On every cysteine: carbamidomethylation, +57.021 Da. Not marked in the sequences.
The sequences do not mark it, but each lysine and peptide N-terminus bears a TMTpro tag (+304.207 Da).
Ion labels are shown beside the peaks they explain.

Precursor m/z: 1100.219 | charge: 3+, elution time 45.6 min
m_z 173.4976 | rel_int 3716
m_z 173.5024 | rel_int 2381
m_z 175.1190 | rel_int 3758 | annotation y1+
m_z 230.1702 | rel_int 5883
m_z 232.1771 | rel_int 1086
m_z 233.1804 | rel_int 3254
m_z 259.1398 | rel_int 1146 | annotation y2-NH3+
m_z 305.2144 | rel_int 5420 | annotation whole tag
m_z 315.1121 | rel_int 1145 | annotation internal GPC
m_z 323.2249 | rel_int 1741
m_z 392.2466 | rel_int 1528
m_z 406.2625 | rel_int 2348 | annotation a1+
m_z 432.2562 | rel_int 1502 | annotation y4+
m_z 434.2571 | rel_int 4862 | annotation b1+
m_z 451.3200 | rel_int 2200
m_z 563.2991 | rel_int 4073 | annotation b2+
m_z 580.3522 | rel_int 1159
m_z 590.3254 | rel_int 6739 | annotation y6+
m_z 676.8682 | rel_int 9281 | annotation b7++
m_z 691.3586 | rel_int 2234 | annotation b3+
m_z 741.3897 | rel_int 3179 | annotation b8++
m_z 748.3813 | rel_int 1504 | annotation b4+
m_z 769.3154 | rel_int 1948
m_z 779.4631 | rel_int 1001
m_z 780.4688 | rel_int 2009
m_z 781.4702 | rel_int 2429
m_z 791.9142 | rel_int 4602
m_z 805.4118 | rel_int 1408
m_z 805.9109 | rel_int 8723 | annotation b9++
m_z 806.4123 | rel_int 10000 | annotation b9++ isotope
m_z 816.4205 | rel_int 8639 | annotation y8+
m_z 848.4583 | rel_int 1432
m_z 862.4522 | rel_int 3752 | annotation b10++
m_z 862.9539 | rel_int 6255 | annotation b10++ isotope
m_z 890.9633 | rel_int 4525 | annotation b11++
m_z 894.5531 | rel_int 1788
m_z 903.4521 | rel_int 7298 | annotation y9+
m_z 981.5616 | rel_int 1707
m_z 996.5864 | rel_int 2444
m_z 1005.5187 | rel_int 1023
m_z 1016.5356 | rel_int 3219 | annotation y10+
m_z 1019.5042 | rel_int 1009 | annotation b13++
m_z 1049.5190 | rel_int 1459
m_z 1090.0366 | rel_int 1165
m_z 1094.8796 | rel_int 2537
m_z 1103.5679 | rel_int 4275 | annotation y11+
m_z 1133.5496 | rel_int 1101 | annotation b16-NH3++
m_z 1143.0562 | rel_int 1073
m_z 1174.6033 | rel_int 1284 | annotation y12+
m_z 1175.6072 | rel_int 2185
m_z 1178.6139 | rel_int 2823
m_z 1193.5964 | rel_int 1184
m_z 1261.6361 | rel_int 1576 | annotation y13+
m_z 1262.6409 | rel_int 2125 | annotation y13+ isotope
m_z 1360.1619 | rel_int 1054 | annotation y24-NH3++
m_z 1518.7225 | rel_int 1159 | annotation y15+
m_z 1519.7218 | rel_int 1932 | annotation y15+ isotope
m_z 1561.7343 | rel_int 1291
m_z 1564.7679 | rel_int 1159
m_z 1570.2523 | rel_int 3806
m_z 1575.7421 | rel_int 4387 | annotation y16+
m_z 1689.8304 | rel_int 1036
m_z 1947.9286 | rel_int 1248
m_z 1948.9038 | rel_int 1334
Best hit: EEQGKGDEEIGPCSASLSPEGTGVTR (99%)
Calculated mass: 3297.6280 Da | Taxon: Rattus norvegicus | Neutral mass: 3297.635 Da

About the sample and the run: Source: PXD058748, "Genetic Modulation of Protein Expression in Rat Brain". The sample comes from Rattus norvegicus. The protease used was trypsin. Setup: Orbitrap Fusion, HCD.